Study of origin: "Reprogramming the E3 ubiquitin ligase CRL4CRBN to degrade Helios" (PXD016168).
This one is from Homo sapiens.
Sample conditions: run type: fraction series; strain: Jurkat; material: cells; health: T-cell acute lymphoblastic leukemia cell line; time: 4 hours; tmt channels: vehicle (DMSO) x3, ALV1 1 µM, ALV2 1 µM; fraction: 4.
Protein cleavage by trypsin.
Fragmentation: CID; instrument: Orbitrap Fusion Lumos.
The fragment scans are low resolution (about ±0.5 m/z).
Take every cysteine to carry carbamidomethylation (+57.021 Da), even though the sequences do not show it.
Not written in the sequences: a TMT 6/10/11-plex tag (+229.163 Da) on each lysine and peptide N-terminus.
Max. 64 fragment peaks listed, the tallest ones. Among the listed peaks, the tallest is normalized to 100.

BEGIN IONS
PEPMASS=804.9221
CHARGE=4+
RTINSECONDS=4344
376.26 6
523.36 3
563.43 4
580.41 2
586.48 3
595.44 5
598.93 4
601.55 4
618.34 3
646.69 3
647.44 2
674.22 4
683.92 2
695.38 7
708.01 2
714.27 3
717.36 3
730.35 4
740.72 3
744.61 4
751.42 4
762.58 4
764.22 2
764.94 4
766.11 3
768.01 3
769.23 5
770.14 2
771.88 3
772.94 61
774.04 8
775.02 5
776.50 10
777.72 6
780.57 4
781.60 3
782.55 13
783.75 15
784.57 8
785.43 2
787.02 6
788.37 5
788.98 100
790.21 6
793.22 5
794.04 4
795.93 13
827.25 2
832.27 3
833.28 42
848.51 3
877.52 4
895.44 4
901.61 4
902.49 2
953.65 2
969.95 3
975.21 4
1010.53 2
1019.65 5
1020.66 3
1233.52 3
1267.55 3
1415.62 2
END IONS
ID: no peptide assigned
Measured neutral mass: 3215.659 Da